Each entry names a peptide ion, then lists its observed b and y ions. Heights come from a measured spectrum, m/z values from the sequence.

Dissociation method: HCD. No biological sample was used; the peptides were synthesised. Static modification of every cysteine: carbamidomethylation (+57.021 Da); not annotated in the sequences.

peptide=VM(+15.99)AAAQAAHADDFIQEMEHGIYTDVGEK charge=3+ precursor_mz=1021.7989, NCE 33
1) (147.11,752) "y1"
2) (247.11,226) "b2"
3) (318.15,503) "b3"
4) (333.18,595) "y3"
5) (389.19,280) "b4"
6) (432.25,1000) "y4"
7) (659.32,292) "b7"
8) (811.38,346) "y7"
9) (981.49,679) "y9"
10) (1118.55,396) "y10"
11) (1167.52,309) "y20^2"

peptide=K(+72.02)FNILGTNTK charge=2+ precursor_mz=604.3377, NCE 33
1) (147.11,176) "y1"
2) (248.16,135) "y2"
3) (348.19,443) "b2"
4) (362.20,233) "y3"
5) (462.23,665) "b3"
6) (463.25,141) "y4"
7) (520.27,735) "y5"
8) (575.32,186) "b4"
9) (633.36,980) "y6"
10) (688.40,36) "b5"
11) (746.44,349) "y7"
12) (860.48,1000) "y8"
13) (1007.55,367) "y9"

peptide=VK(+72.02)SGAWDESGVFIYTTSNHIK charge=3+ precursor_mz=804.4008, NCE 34
1) (147.11,306) "y1"
2) (260.20,43) "y2"
3) (300.19,430) "b2"
4) (387.22,121) "b3"
5) (397.26,122) "y3"
6) (408.70,79) "b7^2"
7) (444.25,36) "b4"
8) (482.25,30) "y8^2"
9) (511.30,92) "y4"
10) (515.28,126) "b5"
11) (594.78,41) "b11^2"
12) (598.33,122) "y5"
13) (699.38,247) "y6"
14) (701.36,136) "b6"
15) (800.43,503) "y7"
16) (816.39,156) "b7"
17) (963.49,1000) "y8"
18) (1076.57,405) "y9"
19) (1089.48,203) "b10"
20) (1188.55,123) "b11"
21) (1223.64,492) "y10"
22) (1322.71,94) "y11"
23) (1335.62,43) "b12"
24) (1379.73,83) "y12"
25) (1466.76,152) "y13"
26) (1595.81,49) "y14"
27) (1710.83,40) "y15"

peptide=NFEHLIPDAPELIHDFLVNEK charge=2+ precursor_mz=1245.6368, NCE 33
1) (147.11,18) "y1"
2) (262.12,85) "b2"
3) (276.16,20) "y2"
4) (390.20,92) "y3"
5) (391.16,95) "b3"
6) (489.27,68) "y4"
7) (528.22,741) "b4"
8) (602.35,46) "y5"
9) (641.30,1000) "b5"
10) (727.39,29) "y12^2"
11) (749.42,95) "y6"
12) (754.39,507) "b6"
13) (851.44,9) "b7"
14) (864.45,73) "y7"
15) (871.43,27) "b15^2"
16) (944.97,19) "b16^2"
17) (966.47,38) "b8"
18) (1001.51,209) "y8"
19) (1001.51,209) "b17^2"
20) (1037.51,30) "b9"
21) (1050.56,9) "y18^2"
22) (1114.59,43) "y9"
23) (1134.56,8) "b10"
24) (1227.67,31) "y10"
25) (1263.60,13) "b11"
26) (1356.72,10) "y11"
27) (1376.68,11) "b12"
28) (1453.77,96) "y12"
29) (1489.77,18) "b13"
30) (1524.81,143) "y13"
31) (1639.83,24) "y14"
32) (1736.89,370) "y15"
33) (1849.97,55) "y16"
34) (1963.05,12) "y17"

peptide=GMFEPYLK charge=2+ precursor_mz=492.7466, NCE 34
1) (147.11,201) "y1"
2) (189.07,140) "b2"
3) (260.20,287) "y2"
4) (260.66,24) "y4^2"
5) (336.14,28) "b3"
6) (423.26,78) "y3"
7) (520.31,1000) "y4"
8) (649.36,89) "y5"
9) (796.42,342) "y6"

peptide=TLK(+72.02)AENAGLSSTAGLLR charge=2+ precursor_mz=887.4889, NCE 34
1) (175.12,280) "y1"
2) (215.14,92) "b2"
3) (288.20,88) "y2"
4) (415.26,410) "b3"
5) (458.31,120) "y4"
6) (486.29,100) "b4"
7) (529.35,94) "y5"
8) (615.33,39) "b5"
9) (630.39,107) "y6"
10) (717.43,178) "y7"
11) (729.38,729) "b6"
12) (800.41,71) "b7"
13) (804.46,583) "y8"
14) (857.44,20) "b8"
15) (917.54,183) "y9"
16) (974.56,1000) "y10"
17) (1045.60,495) "y11"
18) (1159.64,635) "y12"
19) (1288.69,667) "y13"
20) (1359.72,937) "y14"
21) (1559.84,161) "y15"

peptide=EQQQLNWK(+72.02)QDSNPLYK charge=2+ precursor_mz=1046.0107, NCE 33
1) (147.11,164) "y1"
2) (258.11,193) "b2"
3) (310.18,468) "y2"
4) (386.17,120) "b3"
5) (423.26,76) "y3"
6) (514.23,155) "b4"
7) (520.31,1000) "y4"
8) (564.28,33) "b8^2"
9) (627.31,95) "b5"
10) (634.36,152) "y5"
11) (721.39,264) "y6"
12) (741.35,39) "b6"
13) (836.41,308) "y7"
14) (927.43,78) "b7"
15) (964.47,382) "y8"
16) (1164.59,574) "y9"
17) (1350.67,372) "y10"
18) (1464.71,475) "y11"
19) (1577.80,177) "y12"
20) (1705.85,54) "y13"